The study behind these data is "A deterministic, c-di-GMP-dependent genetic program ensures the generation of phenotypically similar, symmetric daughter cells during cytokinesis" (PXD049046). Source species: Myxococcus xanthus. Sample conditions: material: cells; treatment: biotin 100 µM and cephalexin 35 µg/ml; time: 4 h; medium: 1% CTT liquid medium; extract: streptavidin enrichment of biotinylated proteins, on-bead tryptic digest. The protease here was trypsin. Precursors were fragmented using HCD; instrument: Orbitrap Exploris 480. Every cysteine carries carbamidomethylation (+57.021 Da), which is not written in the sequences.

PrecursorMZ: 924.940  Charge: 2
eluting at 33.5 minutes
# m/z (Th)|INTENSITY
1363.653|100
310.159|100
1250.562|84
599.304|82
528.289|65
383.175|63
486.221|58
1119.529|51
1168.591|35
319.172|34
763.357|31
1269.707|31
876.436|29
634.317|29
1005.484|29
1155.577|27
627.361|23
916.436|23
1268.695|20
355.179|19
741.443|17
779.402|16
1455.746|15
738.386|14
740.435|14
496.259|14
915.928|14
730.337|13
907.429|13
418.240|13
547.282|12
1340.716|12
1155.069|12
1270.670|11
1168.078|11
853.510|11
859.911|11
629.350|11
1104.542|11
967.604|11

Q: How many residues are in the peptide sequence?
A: Length: 14 residues.

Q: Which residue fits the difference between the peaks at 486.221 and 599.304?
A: Gap 113.083: leucine or isoleucine (L/I), residue mass 113.084.

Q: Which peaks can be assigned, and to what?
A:
1363.65: y12
1250.56: y11
599.30: b3
486.22: b2
1119.53: y10
319.17: y3
763.36: y7
876.44: y8
634.32: y6
1005.48: y9
916.44: precursor-H2O²⁺ isotope
915.93: precursor-H2O²⁺
730.34: b4
418.24: y4
547.28: y5

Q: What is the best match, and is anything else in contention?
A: MK(+226.08)LMNEIESEVSGR [0.90]

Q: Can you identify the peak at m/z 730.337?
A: The signal at m/z 730.337 is annotated b4: the first 4 residues (MKLM), charge 1+.

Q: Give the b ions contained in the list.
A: b2, b3 and b4.

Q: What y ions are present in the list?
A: y3, y4, y5, y6, y7, y8, y9, y10, y11 and y12.

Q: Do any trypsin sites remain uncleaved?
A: Count: 0.